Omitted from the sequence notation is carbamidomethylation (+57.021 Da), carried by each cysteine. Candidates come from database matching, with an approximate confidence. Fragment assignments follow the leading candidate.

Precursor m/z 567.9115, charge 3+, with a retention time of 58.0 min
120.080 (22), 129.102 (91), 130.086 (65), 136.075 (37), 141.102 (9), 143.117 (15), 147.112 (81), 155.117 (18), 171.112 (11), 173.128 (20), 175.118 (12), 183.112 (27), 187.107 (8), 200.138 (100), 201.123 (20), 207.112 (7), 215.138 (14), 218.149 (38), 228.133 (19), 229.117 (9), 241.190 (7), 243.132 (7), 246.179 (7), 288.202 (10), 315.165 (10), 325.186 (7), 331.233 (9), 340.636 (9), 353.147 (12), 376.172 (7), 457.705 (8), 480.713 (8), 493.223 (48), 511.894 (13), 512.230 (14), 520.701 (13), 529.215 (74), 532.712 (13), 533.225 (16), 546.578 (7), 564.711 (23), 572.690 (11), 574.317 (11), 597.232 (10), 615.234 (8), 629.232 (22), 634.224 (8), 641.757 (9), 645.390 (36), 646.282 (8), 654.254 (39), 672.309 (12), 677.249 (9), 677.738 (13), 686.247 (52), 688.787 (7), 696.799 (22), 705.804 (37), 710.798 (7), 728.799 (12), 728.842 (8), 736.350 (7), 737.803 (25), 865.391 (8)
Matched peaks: 129.102 = y1-H2O | 130.086 = y1-NH3 | 147.112 = y1 | 200.138 = a2 | 201.123 = y2-NH3 | 218.149 = y2 | 228.133 = b2 | 331.233 = y3 | 546.578 = precursor-CH4SO^3 | 574.317 = y5 | 705.804 = y13-CH4SO^2 | 728.799 = y13-H2O^2 | 737.803 = y13^2
First choice: NLTEEM[+15.9949]AGLDENIAK plus a calcium ion in place of two protons (+37.947 Da), site not determined [about even, 40%]
Observed mass: 1700.713 Da

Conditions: Sample species: Mus musculus. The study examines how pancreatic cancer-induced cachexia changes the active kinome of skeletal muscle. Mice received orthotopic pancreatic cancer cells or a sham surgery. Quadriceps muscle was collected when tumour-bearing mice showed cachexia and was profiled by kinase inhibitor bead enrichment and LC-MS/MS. The sample: strain: C57BL/6J; material: quadriceps muscle; extract: multiplexed kinase inhibitor bead enrichment. Proteins were digested with trypsin. Acquired on Q Exactive HF with HCD.